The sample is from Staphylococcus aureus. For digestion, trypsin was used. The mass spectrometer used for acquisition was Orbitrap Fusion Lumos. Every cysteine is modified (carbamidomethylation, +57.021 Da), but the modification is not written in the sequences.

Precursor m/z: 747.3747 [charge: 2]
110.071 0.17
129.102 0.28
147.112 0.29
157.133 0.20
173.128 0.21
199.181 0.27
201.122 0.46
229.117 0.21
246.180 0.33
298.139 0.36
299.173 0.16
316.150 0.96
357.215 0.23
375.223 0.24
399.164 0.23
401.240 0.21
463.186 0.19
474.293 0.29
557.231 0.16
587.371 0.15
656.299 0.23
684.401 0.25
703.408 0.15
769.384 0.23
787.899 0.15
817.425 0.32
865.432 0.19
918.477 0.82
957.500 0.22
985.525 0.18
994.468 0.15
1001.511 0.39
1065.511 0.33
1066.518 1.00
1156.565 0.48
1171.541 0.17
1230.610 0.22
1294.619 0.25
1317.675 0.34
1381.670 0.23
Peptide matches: {"ISDIM[Oxidation]TDDIVEVK": "almost certain"}
Chemical formula: C63H108N14O25S
Cleavages seen: 10 of 12
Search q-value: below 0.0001
Observed mass: 1492.735 Da
Order taken from the database: I1-S2
Marked peaks:
m/z 129.102: y1-H2O
m/z 147.112: y1
m/z 173.128: a2
m/z 201.122: b2
m/z 229.117: internal DI
m/z 246.180: y2
m/z 298.139: b3-H2O
m/z 316.150: b3
m/z 357.215: y3-H2O
m/z 375.223: y3
m/z 463.186: internal SDIM[Oxidation]
m/z 474.293: y4
m/z 587.371: y5
m/z 817.425: y7
m/z 918.477: y8
m/z 1001.511: y9-CH4SO
m/z 1065.511: y9